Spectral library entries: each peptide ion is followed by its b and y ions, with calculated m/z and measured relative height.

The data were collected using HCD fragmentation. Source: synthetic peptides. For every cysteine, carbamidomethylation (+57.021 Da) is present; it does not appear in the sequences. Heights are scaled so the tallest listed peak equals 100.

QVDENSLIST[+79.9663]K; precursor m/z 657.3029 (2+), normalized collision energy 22
147.113 | 9.0% "y1"
228.134 | 45.0% "b2"
328.127 | 10.0% "y2"
343.161 | 6.0% "b3"
415.159 | 88.0% "y3"
528.243 | 53.0% "y4"
543.739 | 12.0% "y9++"
593.274 | 7.0% "y10++"
641.327 | 21.0% "y5"
728.359 | 33.0% "y6"
842.402 | 40.0% "y7"
899.447 | 7.0% "b8"
971.445 | 17.0% "y8"
1086.471 | 100.0% "y9"
1185.540 | 7.0% "y10"

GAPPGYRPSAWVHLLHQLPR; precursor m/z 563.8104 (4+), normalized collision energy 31
129.066 | 5.0% "b2"
175.119 | 4.0% "y1"
226.119 | 3.0% "b3"
272.172 | 4.0% "y2"
325.690 | 11.0% "y5++"
382.232 | 4.0% "y6++"
385.256 | 4.0% "y3"
438.774 | 4.0% "y7++"
507.304 | 8.0% "y8++"
513.314 | 12.0% "y4"
580.642 | 2.0% "b16+++"
625.016 | 1.0% "y15+++"
644.023 | 11.0% "y16+++"
650.373 | 21.0% "y5"
676.374 | 100.0% "y17+++"
708.725 | 22.0% "y18+++"
763.457 | 17.0% "y6"
777.439 | 1.0% "y13++"
876.541 | 10.0% "y7"
1013.600 | 3.0% "y8"
1014.058 | 3.0% "y17++"

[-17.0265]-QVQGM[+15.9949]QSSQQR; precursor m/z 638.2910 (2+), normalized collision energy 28
175.119 | 26.0% "y1"
211.108 | 15.0% "b2"
303.178 | 40.0% "y2"
339.166 | 53.0% "b3"
367.183 | 2.0% "y6++"
396.188 | 97.0% "b4"
431.236 | 29.0% "y3"
440.701 | 11.0% "y7++"
469.211 | 10.0% "y8++"
518.268 | 65.0% "y4"
533.241 | 27.0% "y9++"
543.223 | 40.0% "b5"
605.300 | 100.0% "y5"
671.282 | 10.0% "b6"
733.359 | 90.0% "y6"
758.314 | 12.0% "b7"
880.394 | 14.0% "y7"
937.416 | 66.0% "y8"
1065.474 | 2.0% "y9"

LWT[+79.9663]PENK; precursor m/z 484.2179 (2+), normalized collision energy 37
147.113 | 32.0% "y1"
244.129 | 25.0% "y4++"
261.156 | 82.0% "y2"
300.171 | 18.0% "b2"
390.198 | 9.0% "y3"
481.185 | 3.0% "b3"
487.251 | 100.0% "y4"

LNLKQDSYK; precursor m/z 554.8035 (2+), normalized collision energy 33
147.113 | 44.0% "y1"
228.134 | 100.0% "b2"
310.176 | 16.0% "y2"
341.218 | 10.0% "b3"
384.698 | 10.0% "y6++"
397.208 | 35.0% "y3"
441.240 | 20.0% "y7++"
469.313 | 1.0% "b4"
481.751 | 2.0% "b8++"
498.261 | 57.0% "y8++"
512.235 | 24.0% "y4"
597.372 | 6.0% "b5"
640.294 | 56.0% "y5"
712.399 | 10.0% "b6"
768.389 | 81.0% "y6"
799.431 | 10.0% "b7"
881.473 | 62.0% "y7"
962.494 | 5.0% "b8"
995.516 | 20.0% "y8"

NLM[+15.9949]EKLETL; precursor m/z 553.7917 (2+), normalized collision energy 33
132.102 | 70.0% "y1"
228.134 | 43.0% "b2"
233.150 | 100.0% "y2"
362.192 | 2.0% "y3"
366.711 | 4.0% "y6++"
375.170 | 33.0% "b3"
437.721 | 4.0% "b7++"
440.228 | 8.0% "y7++"
475.276 | 4.0% "y4"
496.770 | 7.0% "y8++"
504.212 | 15.0% "b4"
603.371 | 33.0% "y5"
632.307 | 8.0% "b5"
732.414 | 45.0% "y6"
745.391 | 21.0% "b6"
874.434 | 33.0% "b7"
879.449 | 88.0% "y7"
975.482 | 9.0% "b8"

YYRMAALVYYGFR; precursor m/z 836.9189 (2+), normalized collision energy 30
175.119 | 60.0% "y1"
483.235 | 63.0% "b3"
542.272 | 15.0% "y4"
804.404 | 24.0% "y6"
869.434 | 16.0% "b7"
917.488 | 20.0% "y7"
968.502 | 58.0% "b8"
988.525 | 56.0% "y8"
1059.562 | 31.0% "y9"
1131.566 | 22.0% "b9"
1190.603 | 100.0% "y10"